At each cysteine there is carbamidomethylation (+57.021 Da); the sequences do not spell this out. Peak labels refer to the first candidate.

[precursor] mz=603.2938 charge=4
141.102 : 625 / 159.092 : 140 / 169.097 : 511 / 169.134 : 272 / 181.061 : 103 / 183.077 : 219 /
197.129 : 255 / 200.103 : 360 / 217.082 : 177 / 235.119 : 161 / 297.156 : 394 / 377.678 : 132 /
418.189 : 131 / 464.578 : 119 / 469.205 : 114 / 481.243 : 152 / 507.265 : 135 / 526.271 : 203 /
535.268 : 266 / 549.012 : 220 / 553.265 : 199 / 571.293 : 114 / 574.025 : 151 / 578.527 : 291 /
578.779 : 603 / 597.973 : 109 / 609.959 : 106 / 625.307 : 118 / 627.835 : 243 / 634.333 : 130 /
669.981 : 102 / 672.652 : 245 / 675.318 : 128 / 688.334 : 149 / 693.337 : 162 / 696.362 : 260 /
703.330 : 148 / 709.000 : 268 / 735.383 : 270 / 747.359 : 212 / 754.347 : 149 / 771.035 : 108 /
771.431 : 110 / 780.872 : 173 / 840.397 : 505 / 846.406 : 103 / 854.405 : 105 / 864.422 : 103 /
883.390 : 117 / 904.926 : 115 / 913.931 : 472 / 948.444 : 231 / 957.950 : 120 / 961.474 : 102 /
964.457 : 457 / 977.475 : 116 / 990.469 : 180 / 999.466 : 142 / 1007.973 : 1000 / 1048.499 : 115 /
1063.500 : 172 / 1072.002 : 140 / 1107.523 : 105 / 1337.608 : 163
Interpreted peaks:
y4: 469.21
y5 +R: 625.31
y6 +E: 754.35
y6(2+): 377.68
y7 +E: 883.39
y11: 1337.61
y12(2+) +R: 747.36
y13(2+) +W: 840.40
y14(2+) +F: 913.93
y15(2+) +T: 964.46
y16(2+) +S: 1007.97
y17(2+) +Q: 1072.00
y18(2+) +A: 1107.52
y19(3+) +P: 771.04
y19(4+): 578.53
b2 +VP: 197.13
y2-H2O: 217.08
y14-H2O(2+): 904.93
y16-NH3(2+): 999.47
a2: 169.13
int PAQ: 297.16
W immonium: 159.09
y19(4+) isotope: 578.78
Proposed peptide: VPAQSTFWRPQTQEERPHDT, probability 99%
Formula: C105H156N32O34; Theoretical neutral mass: 2409.1462 Da; Error: -0.0 ppm; Intensity explained: 45%; Backbone bonds with an ion: 13 of 19; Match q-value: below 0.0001; Source protein: Transmembrane protein C16orf54 homolog (Q8C708); Location: 146-165; Taxon: Mus musculus; Observed mass: 2409.146 Da

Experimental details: Proteolytic digestion was not part of the sample preparation. Instrument: Q Exactive.